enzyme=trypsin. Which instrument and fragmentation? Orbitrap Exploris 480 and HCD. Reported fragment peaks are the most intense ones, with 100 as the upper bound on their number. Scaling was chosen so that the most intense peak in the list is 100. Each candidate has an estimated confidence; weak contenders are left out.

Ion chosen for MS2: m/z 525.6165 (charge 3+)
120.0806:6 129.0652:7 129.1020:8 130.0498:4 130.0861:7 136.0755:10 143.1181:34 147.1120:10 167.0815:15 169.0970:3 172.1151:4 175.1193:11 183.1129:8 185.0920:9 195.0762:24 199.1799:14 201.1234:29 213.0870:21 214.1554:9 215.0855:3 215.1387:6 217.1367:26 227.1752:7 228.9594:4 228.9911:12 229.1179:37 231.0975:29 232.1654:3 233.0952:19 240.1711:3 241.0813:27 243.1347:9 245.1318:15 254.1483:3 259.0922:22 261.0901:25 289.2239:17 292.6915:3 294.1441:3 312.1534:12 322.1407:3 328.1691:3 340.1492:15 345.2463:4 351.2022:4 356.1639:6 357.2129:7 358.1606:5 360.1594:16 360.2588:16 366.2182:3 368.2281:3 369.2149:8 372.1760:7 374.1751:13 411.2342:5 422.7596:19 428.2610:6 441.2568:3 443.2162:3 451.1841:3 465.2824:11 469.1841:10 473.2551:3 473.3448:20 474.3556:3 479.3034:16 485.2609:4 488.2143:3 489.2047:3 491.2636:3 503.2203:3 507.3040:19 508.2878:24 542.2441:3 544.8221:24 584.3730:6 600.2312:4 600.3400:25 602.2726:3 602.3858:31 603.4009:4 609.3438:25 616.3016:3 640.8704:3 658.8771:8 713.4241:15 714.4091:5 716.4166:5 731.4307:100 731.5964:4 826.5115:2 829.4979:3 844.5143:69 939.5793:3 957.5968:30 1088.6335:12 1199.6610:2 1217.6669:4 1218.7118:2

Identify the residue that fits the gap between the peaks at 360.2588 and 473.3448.
The gap equals 113.0860 and corresponds to leucine or isoleucine (L/I), which has a residue mass of 113.0841.

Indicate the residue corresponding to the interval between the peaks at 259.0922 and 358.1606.
The spacing of 99.0684 matches valine (V), whose residue mass is 99.0684.

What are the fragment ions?
y1 147.1120
y2 289.2239
y3 360.2588
y4 473.3448
y5 602.3858
y6 731.4307
y6^2 366.2182
y7 844.5143
y7^2 422.7596
y8 957.5968
y8^2 479.3034
y9 1088.6335
y9^2 544.8221
y10^2 609.3438
y11^2 658.8771
b2 259.0922
b3 358.1606
y1-H2O 129.1020
y1-NH3 130.0861
y5-H2O 584.3730
y5-H2O^2 292.6915
y6-H2O 713.4241
y6-NH3 714.4091
y6-H2O^2 357.2129
y8-H2O 939.5793
y10-H2O 1199.6610
y10-H2O^2 600.3400
b2-H2O 241.0813
b3-H2O 340.1492
b5-H2O 600.2312
a2 231.0975
LI-CO internal 199.1799
EV-CO internal 201.1234
AK(+14.02) internal 214.1554
IE-CO internal 215.1387
ML-CO internal 217.1367
LI internal 227.1752
EV internal 229.1179
EM-CO internal 233.0952
IE internal 243.1347
ML internal 245.1318
EM internal 261.0901
EML-H2O internal 356.1639
VEM internal 360.1594
IEE internal 372.1760
EML internal 374.1751
EELA internal 443.2162
LIEE internal 485.2609
EVEM internal 489.2047

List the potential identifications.
EEVEMLIEELAK(+14.02)K, probability 90%

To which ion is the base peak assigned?
The peak at m/z 731.4307 is the ion y6, which here means the last 6 residues (EELAKK), charge 1+.

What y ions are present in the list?
y1, y2, y3, y4, y5, y6, y7, y8, y9, y10 and y11.

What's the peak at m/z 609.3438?
m/z 609.3438 is labelled y10^2, which refers to the last 10 residues (EMLIEELAKK), charge 2+.